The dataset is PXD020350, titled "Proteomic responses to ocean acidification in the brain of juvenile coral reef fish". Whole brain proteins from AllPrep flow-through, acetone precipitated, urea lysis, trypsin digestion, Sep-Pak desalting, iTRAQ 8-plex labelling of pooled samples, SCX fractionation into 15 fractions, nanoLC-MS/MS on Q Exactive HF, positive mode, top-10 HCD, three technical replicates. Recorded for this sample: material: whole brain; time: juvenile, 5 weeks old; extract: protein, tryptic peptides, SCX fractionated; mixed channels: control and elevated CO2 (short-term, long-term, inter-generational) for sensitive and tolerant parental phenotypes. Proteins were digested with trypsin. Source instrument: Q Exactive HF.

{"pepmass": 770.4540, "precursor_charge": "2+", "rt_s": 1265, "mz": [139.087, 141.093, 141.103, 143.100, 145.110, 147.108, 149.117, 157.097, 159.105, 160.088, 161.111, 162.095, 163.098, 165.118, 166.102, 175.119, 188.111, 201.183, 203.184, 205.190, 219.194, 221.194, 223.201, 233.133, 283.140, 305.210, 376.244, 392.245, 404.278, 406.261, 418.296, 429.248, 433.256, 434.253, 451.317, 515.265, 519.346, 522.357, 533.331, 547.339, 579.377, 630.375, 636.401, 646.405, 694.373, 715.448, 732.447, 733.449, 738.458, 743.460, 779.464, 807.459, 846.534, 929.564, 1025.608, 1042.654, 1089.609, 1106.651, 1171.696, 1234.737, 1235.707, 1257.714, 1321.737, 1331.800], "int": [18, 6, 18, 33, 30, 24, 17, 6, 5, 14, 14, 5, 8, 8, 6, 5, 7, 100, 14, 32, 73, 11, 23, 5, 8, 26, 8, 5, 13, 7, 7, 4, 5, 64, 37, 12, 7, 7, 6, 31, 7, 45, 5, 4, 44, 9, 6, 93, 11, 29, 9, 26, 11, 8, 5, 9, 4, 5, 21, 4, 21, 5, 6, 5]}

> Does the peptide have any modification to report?
The answer is yes: an iTRAQ 8-plex tag on the N-terminus, oxidation on M3 and an iTRAQ 8-plex tag on K9.

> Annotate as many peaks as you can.
y5+ (733.449); b1+ (434.253); b3-CH4SO+ (630.375); b3+ (694.373); y1+ (451.317); b2+ (547.339); b4-CH4SO+ (743.460); b4+ (807.459); whole tag (305.210); precursor-CH4SO++ (738.458); y6+ (846.534); y8-CH4SO+ (1042.654); a4+ (779.464); PGGA internal (283.140); a1+ (406.261); y2+ (522.357); a2+ (519.346); y3+ (579.377); y4+ (636.401); y8+ (1106.651)

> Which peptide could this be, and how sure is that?
[iTRAQ8plex]-ELM[Oxidation]IPGGAK[iTRAQ8plex]
Estimated probability: 99%

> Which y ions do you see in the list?
y1, y2, y3, y4, y5, y6 and y8.